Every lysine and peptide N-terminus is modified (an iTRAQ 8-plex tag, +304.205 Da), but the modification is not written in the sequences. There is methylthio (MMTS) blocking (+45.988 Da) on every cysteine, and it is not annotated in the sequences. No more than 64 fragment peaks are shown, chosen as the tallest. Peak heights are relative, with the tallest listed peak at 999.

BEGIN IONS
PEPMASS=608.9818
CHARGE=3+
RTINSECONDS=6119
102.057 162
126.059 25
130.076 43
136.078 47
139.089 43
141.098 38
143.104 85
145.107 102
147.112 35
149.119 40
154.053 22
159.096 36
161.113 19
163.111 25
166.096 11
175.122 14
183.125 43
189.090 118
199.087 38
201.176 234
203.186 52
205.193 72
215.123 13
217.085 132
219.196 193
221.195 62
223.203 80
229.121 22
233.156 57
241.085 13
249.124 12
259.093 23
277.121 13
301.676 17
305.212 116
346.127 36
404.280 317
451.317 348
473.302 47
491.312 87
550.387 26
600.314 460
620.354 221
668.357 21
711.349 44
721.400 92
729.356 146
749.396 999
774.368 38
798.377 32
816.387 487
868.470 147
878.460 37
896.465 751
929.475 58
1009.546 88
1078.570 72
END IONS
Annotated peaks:
- internal EE, 259.093
- tag ion, 305.212
- internal SEE, 346.127
- b1, 404.280
- y1, 451.317
- b2-18, 473.302
- b2, 491.312
- y2, 600.314
- b3, 620.354
- y3-18, 711.349
- a4, 721.400
- y3, 729.356
- b4, 749.396
- y4-18, 798.377
- y4, 816.387
- a5, 868.470
- b5-18, 878.460
- b5, 896.465
- y5, 929.475
- b6, 1009.546
- b7-18, 1078.570
Ranked matches:
* VSEEFISECK	99%
Molecular formula: C65[13C]14H129N17[15N]2O25S2
Precursor error: -1.3 ppm
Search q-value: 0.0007
Stretches of unproven order: none

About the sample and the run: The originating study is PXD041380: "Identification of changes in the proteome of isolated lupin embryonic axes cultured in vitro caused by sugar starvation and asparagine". Organisms in this study: Lupinus albus and Lupinus mutabilis. The sample: material: embryonic axes; time: 96 h in vitro culture; medium: Heller medium. The protease used was trypsin. These spectra were measured on Q Exactive.